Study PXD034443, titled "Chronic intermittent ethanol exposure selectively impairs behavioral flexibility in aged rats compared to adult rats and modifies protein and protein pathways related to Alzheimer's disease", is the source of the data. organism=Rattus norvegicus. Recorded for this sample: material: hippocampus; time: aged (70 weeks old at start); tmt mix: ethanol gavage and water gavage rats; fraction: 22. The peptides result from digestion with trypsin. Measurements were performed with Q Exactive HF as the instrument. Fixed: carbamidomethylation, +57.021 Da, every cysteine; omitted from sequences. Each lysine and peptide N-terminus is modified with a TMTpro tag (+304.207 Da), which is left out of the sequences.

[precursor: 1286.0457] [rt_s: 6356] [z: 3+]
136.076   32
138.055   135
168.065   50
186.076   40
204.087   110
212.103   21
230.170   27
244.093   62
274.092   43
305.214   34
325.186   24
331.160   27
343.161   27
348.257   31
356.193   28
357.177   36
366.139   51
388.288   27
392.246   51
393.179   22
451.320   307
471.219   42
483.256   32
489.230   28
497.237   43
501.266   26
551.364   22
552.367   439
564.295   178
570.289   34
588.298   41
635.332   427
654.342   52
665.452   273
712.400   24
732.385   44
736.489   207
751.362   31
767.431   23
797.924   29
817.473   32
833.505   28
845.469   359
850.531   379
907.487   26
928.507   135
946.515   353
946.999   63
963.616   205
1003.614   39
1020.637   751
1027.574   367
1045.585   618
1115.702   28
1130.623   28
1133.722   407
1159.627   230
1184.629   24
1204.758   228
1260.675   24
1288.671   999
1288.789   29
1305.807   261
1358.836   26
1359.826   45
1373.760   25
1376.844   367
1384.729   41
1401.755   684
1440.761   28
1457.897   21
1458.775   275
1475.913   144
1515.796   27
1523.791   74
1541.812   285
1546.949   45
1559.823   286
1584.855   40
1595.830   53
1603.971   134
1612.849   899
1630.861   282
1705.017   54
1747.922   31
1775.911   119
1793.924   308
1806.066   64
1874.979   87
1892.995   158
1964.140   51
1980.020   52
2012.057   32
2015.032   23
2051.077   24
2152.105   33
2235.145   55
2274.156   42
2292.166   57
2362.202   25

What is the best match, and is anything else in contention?
SGDAPLTVNELGTAYVSATTGAVATALGLNALTK, probability 99%

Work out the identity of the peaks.
  451.320 y1
  552.367 y2
  665.452 y3
  736.489 y4
  850.531 y5
  963.616 y6
  1020.637 y7
  1133.722 y8
  1204.758 y9
  1305.807 y10
  1376.844 y11
  1475.913 y12
  1546.949 y13
  1603.971 y14
  1705.017 y15
  1806.066 y16
  1964.140 y18
  392.246 b1
  564.295 b3
  635.332 b4
  732.385 b5
  845.469 b6
  946.515 b7
  1045.585 b8
  1159.627 b9
  1288.671 b10
  1401.755 b11
  1458.775 b12
  1559.823 b13
  1630.861 b14
  1793.924 b15
  1892.995 b16
  1980.020 b17
  2051.077 b18
  2152.105 b19
  833.505 y5-NH3
  1003.614 y7-NH3
  1115.702 y8-H2O
  1288.789 y10-NH3
  1358.836 y11-H2O
  1359.826 y11-NH3
  1457.897 y12-H2O
  928.507 b7-H2O
  1027.574 b8-H2O
  1384.729 b11-NH3
  1440.761 b12-H2O
  1541.812 b13-H2O
  1612.849 b14-H2O
  1775.911 b15-H2O
  1874.979 b16-H2O
  2235.145 b20-H2O
  2292.166 b21-H2O
  817.473 a6
  1260.675 a10
  1373.760 a11
  244.093 int. NE
  331.160 int. ATTG
  343.161 int. VNE
  356.193 int. GLNA
  357.177 int. NEL
  393.179 int. GTAY
  654.342 int. PLTVNE
  136.076 imm Y
  305.214 tag ion

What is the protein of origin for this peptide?
Sideroflexin-1 (Sfxn1, Q63965), residues 137 to 170.

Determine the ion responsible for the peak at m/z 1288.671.
The peak at m/z 1288.671 belongs to b10, i.e. the first 10 residues (SGDAPLTVNE), charge 1+.

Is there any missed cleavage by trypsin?
The peptide contains none.